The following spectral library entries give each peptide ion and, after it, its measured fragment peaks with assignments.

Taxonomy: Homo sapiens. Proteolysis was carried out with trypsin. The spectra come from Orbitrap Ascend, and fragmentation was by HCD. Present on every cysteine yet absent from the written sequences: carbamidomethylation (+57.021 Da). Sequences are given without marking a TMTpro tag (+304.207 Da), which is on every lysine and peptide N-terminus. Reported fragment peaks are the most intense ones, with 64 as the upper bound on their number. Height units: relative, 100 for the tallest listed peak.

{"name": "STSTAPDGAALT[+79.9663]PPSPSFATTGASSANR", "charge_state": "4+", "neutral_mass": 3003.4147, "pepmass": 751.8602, "ms2": {"120.081": [44, "imm(F)"],"157.097": [9, "int. PS-CO"],"167.081": [7, "int. PS-H2O"],"175.119": [14, "y1"],"181.097": 10,"185.092": [15, "int. PS"],"213.087": [20, "int. PD"],"268.165": 9,"270.108": [33, "int. PDG"],"278.150": 17,"282.145": [13, "int. PPS"],"313.150": 7,"323.180": 10,"341.145": [18, "int. APDG"],"360.198": [9, "y3"],"367.704": 8,"392.246": [7, "b1"],"412.182": [12, "int. PDGAA"],"447.231": [20, "y4"],"486.303": 7,"493.295": [9, "b2"],"511.259": 27,"534.263": [40, "y5"],"537.773": 7,"546.778": 27,"562.315": [8, "b3-H2O"],"580.327": [10, "b3"],"582.296": 11,"605.300": [30, "y6"],"608.304": 21,"633.806": [7, "y13^2"],"662.321": [100, "y7"],"663.364": [26, "b4-H2O"],"681.374": [39, "b4"],"684.334": 9,"702.893": 54,"724.416": 12,"728.884": 7,"734.400": [25, "b5-H2O"],"756.365": 8,"763.368": [57, "y8"],"765.370": [19, "y16-H2O^2"],"767.371": 14,"774.375": [73, "y16^2"],"815.894": [10, "y17-H3PO4^2"],"820.926": 14,"828.394": 7,"864.416": [49, "y9"],"903.962": 18,"912.968": 9,"917.442": [7, "y10-H2O"],"935.453": [24, "y10"],"964.490": [14, "b7"],"977.496": 7,"1021.512": [10, "b8"],"1082.521": [9, "y11"],"1092.548": [27, "b9"],"1163.586": [25, "b10"],"1266.606": [26, "y13"],"1276.671": [8, "b11"],"1353.639": [15, "y14"],"1359.708": [24, "b12-H3PO4"],"1450.692": [15, "y15"],"1547.745": [9, "y16"]}}
Posterior probability: 99%